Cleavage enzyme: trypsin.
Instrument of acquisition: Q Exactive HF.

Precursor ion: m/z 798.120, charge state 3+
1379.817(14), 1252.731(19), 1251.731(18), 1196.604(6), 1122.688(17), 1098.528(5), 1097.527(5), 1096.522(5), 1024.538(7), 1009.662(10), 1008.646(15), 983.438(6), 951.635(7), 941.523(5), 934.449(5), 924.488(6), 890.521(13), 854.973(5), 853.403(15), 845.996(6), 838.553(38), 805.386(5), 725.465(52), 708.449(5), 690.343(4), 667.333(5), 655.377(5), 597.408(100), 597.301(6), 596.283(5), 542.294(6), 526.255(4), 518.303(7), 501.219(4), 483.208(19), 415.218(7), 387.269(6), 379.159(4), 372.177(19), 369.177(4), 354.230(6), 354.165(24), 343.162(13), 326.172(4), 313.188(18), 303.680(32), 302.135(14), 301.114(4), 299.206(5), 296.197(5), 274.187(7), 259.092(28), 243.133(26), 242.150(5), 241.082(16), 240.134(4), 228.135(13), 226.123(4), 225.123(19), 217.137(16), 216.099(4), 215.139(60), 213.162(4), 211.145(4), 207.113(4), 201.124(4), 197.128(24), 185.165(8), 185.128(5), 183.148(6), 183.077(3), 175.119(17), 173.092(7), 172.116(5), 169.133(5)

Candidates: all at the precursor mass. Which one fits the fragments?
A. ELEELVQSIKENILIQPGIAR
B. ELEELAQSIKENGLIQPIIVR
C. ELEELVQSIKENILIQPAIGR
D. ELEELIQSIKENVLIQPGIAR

Option B. In terms of matched b and y ions, the counts are 4 for A, 15 for B, 4 for C and 4 for D.

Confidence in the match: firm
Fragment matches: 175.119 y1, 274.187 y2, 387.269 y3, 597.408 y5, 299.206 y5 2+, 725.465 y6, 838.553 y7, 951.635 y8, 1008.646 y9, 1122.688 y10, 1251.731 y11, 1379.817 y12, 243.133 b2, 372.177 b3, 501.219 b4, 708.449 y6-NH3, 845.996 y15-NH3 2+, 225.123 b2-H2O, 354.165 b3-H2O, 483.208 b4-H2O, 596.283 b5-H2O, 667.333 b6-H2O, 215.139 a2, 183.148 int. PI-CO, 185.128 int. LA, 201.124 int. SI, 211.145 int. PI, 216.099 int. QS, 241.082 int. EE-H2O, 242.150 int. IQ, 259.092 int. EE, 301.114 int. ENG, 313.188 int. LAQ, 1252.731 y11 iso1